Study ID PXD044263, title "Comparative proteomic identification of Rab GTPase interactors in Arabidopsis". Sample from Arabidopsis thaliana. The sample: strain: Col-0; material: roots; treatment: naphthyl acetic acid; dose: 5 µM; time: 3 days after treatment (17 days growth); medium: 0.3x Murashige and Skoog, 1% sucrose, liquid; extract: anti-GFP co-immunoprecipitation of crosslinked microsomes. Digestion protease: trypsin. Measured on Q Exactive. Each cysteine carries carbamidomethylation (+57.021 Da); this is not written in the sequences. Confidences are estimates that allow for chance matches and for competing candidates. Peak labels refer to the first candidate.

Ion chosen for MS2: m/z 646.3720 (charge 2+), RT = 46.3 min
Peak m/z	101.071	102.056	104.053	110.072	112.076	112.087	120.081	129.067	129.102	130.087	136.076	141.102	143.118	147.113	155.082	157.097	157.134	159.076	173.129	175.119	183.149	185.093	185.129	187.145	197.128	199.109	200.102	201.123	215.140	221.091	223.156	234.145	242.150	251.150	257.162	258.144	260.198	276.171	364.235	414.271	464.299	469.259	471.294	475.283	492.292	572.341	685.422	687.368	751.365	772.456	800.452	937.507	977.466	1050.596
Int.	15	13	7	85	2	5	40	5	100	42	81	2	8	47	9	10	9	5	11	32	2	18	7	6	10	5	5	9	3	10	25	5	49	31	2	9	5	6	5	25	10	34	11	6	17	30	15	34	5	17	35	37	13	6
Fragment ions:
101.071  a2
110.072  immonium H
129.067  b2
129.102  y1-H2O
130.087  y1-NH3
147.113  y1
155.082  int(GP)
157.134  int(AI-CO)
159.076  int(TG)
185.129  int(AI)
223.156  int(LH-CO)
242.150  b3
251.150  int(LH)
260.198  y2
364.235  int(ILH)
414.271  y4
464.299  a5
469.259  y9++
471.294  y5
492.292  b5
572.341  y6
687.368  y7
800.452  y8
937.507  y9
1050.596  y10
Peptide: GAILHIDTGPGLK, probability 0.99
Molecular formula: C58H98N16O17 | Calculated monoisotopic mass: 1290.7296 Da | Precursor error: -0.1 ppm | Share of listed intensity explained: 66% | Bond coverage: 10 of 12 | Precursor neutral mass: 1290.729 Da | Residues whose order the peaks leave open: G1-A2, P10-G11